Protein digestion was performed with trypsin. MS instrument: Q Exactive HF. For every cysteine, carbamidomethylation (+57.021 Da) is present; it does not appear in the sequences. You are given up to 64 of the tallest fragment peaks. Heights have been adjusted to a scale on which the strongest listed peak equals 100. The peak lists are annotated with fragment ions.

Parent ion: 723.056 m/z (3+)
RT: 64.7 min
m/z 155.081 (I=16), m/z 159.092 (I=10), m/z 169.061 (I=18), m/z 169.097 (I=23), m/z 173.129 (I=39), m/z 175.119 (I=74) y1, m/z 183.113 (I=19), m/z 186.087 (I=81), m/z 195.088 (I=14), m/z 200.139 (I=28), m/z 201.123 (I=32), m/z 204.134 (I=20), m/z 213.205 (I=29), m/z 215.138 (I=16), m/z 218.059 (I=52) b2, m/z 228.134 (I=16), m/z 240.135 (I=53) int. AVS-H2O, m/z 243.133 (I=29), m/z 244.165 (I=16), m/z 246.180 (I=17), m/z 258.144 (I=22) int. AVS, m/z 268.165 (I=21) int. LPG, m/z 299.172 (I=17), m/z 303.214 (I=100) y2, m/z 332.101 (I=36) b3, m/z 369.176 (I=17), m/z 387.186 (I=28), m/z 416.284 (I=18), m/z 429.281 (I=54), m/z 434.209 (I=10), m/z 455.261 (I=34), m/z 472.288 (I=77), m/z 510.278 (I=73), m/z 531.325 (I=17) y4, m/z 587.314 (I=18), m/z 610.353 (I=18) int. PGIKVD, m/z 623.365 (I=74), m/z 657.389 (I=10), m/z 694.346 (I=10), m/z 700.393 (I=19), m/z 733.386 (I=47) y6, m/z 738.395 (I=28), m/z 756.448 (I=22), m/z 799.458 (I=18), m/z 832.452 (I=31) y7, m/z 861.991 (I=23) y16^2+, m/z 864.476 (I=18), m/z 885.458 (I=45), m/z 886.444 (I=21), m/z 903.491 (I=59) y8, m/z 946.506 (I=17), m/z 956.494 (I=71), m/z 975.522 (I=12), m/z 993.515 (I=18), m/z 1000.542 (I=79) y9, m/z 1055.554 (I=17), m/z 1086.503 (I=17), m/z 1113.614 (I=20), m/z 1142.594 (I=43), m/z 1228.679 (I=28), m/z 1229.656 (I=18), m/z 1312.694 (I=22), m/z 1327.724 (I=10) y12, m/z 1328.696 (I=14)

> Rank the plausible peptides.
GCNLPGIKVDLPAVSDIDKR - confident

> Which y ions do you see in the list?
y1, y2, y4, y6, y7, y8, y9, y12 and y16.

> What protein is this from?
Pyruvate kinase (DPMN_181123, A0A9D4I507), residues 260 to 279.